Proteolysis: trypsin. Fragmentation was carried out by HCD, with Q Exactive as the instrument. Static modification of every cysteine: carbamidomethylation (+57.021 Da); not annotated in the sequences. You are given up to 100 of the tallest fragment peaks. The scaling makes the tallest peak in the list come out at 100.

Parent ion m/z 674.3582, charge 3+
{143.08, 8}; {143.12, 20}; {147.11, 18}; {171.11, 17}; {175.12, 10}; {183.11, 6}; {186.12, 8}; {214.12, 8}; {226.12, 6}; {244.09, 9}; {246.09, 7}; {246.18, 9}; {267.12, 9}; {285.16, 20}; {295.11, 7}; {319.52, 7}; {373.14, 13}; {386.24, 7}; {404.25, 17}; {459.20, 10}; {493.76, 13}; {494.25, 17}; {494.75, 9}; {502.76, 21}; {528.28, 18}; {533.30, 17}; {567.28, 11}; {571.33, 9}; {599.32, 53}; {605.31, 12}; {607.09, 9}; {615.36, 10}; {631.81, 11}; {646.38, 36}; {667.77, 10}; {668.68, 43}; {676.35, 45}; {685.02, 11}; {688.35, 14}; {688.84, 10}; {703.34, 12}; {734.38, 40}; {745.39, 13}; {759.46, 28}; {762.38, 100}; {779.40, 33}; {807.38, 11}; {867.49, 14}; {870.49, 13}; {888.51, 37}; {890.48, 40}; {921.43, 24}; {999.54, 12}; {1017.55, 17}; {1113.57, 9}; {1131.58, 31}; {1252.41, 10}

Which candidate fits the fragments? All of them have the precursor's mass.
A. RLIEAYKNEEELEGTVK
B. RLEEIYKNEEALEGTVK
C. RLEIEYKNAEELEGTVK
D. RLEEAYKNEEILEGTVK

Answer: D
Number of matched b and y ions: 6 for A, 7 for B, 6 for C and 17 for D.

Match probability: 99%
Peak annotations:
762.38: b6
599.32: b5
668.68: parent-17^3
890.48: b7
734.38: a6
888.51: y8
646.38: y6
1131.58: y10
759.46: y7
502.76: b8^2
147.11: y1
528.28: b4
494.25: b8-17^2
404.25: y4
533.30: y5
1017.55: y9
688.35: b11^2
493.76: b8-18^2
373.14: int NEE
870.49: y8-18
999.54: y9-18
631.81: b10^2
567.28: b9^2
1113.57: y10-18
244.09: int NE
246.18: y2
386.24: y4-18